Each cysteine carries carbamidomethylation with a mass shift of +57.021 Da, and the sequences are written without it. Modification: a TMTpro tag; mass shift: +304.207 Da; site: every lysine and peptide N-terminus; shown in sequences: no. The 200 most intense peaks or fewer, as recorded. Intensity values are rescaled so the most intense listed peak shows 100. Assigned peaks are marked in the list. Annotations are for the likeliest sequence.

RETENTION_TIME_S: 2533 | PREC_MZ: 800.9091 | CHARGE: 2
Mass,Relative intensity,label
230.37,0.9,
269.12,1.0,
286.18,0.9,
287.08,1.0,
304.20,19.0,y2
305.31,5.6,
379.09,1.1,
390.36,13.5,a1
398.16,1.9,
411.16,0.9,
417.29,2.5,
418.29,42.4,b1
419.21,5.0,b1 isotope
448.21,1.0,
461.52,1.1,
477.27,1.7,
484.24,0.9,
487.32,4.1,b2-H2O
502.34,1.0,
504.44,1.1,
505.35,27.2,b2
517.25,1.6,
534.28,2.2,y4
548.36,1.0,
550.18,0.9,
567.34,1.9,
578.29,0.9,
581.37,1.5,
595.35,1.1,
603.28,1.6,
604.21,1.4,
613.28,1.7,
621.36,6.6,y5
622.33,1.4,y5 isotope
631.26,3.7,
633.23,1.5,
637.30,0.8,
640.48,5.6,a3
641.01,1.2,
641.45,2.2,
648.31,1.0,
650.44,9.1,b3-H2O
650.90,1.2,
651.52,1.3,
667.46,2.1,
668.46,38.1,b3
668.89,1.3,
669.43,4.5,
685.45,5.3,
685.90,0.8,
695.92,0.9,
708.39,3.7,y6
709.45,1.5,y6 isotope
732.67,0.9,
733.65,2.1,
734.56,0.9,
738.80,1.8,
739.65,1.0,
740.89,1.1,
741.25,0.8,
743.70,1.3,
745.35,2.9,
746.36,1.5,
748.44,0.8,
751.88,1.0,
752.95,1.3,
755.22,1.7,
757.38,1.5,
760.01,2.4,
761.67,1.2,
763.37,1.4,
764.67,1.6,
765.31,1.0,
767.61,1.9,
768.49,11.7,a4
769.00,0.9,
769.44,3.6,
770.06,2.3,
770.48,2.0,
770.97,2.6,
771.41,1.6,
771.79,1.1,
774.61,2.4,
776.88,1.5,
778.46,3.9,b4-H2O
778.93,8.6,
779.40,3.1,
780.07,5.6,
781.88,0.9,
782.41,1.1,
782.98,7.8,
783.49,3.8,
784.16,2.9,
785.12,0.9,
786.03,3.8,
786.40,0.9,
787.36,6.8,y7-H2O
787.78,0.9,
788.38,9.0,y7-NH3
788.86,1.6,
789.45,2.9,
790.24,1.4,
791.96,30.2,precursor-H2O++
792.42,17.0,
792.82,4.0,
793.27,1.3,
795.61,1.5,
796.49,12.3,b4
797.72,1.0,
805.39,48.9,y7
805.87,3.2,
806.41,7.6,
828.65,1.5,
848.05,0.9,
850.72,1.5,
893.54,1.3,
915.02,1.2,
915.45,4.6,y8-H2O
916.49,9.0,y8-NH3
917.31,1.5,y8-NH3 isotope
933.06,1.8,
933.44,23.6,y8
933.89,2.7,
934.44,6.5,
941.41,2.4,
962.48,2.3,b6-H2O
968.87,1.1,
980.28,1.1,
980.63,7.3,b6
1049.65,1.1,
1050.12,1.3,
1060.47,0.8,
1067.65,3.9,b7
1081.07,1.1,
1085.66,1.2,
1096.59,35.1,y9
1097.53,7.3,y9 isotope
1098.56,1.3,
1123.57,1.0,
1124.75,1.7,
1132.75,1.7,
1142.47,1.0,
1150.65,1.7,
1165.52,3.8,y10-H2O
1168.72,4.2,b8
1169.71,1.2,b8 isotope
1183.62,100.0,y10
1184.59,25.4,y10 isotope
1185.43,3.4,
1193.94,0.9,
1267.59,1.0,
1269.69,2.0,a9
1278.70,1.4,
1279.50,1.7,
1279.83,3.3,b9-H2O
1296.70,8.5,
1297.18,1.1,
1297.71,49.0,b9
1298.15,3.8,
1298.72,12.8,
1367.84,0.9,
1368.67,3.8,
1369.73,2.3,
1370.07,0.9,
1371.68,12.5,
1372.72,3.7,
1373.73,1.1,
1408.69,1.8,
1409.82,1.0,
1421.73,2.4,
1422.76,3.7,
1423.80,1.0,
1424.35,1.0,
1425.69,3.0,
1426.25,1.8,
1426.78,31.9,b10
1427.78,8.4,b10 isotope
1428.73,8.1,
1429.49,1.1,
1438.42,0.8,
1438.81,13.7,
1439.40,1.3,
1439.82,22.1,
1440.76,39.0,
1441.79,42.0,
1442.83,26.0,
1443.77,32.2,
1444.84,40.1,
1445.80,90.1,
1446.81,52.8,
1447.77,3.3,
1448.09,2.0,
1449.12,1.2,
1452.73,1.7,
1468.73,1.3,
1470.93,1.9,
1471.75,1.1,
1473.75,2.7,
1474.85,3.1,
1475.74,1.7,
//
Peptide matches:
* ISYQPSSTEER: 0.99
Formula: C62[13C]7H110N16[15N]2O25; Theoretical neutral mass: 1599.8065 Da; Mass error: -1.8 ppm; Matched intensity: 47%; Bonds covered: 10 of 10; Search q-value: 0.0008; Precursor neutral mass: 1599.804 Da; Order taken from the database: none

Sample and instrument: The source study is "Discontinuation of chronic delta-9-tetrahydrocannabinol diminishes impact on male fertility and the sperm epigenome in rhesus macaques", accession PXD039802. The material is from Macaca mulatta. Sample details: run type: fraction series; material: seminal fluid; mixed conditions: pre-THC, moderate THC, heavy THC and post-discontinuation samples plus pooled reference. The protease used was trypsin. Spectra were acquired on Orbitrap Fusion. Expect fragment mass errors of up to 0.5 m/z.